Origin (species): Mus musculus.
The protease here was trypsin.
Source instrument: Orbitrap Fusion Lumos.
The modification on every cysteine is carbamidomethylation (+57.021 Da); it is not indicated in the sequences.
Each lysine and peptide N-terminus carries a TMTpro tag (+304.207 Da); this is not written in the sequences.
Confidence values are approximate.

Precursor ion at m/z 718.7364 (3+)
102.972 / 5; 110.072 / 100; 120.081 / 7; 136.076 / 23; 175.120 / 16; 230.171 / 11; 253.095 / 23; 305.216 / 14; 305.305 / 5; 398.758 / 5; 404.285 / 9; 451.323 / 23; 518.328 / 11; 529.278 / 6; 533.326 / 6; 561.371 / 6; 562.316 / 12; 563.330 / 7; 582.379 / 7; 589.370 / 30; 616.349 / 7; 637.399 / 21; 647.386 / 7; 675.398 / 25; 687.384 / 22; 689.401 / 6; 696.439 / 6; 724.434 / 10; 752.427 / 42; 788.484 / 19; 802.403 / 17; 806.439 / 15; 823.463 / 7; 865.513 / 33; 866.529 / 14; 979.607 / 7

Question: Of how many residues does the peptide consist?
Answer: A total of 13 residues.

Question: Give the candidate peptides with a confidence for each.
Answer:
1) VNAYLIHDTADWK (confidence 0.99)

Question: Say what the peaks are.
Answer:
451.323: y1
637.399: y2
823.463: y4
404.285: b1
518.328: b2
589.370: b3
752.427: b4
865.513: b5
806.439: y4-NH3
561.371: a3
724.434: a4
253.095: HD internal
110.072: imm(H)
136.076: imm(Y)
305.216: intact tag

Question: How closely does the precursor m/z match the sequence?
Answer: Theoretical m/z 718.7328; mass error +5.0 ppm.